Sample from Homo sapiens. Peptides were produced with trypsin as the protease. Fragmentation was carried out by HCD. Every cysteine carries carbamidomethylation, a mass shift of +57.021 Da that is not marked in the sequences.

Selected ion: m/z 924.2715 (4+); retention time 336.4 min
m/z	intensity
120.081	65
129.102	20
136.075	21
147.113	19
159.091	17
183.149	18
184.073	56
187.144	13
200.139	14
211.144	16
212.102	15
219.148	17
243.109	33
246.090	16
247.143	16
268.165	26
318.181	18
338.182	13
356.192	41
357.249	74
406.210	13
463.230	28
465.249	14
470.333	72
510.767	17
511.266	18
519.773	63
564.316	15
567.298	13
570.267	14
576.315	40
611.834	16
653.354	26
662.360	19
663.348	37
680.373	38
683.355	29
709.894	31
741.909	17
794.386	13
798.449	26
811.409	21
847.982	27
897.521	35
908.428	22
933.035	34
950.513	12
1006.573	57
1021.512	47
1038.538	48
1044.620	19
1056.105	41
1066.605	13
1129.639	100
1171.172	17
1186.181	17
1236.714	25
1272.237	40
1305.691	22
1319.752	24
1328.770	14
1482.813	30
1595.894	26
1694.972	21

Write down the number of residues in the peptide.
Peptide length = 32 residues.

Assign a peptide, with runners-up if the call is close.
* QNLPNLMNLIATIFVFAVVIYFQGFRVDLPIK: 0.99

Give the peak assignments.
immonium F = 120.081, y1-18 = 129.102, immonium Y = 136.075, y1 = 147.113, int(LP-28) = 183.149, int(LP) = 211.144, int(PN) = 212.102, int(FV-28) = 219.148, b2 = 243.109, int(MN) = 246.090, int(FV) = 247.143, int(VFA) = 318.181, b3-18 = 338.182, b3 = 356.192, y3 = 357.249, int(FVFA) = 465.249, y4 = 470.333, int(PNLMN) = 570.267, b6-18 = 662.360, b6-17 = 663.348, b6 = 680.373, int(PNLMNL) = 683.355, y12^2 = 741.909, b7-17 = 794.386, y13^2 = 798.449, b7 = 811.409, y14^2 = 847.982, y15^2 = 897.521, b8-17 = 908.428, y16^2 = 933.035, y17^2 = 1006.573, b9-17 = 1021.512, b9 = 1038.538, y9 = 1044.620, y18^2 = 1056.105, y19^2 = 1129.639, y20^2 = 1186.181, y21^2 = 1236.714, y22^2 = 1272.237, b12-18 = 1305.691, y11 = 1319.752, y23^2 = 1328.770, y12 = 1482.813, y13 = 1595.894, y14 = 1694.972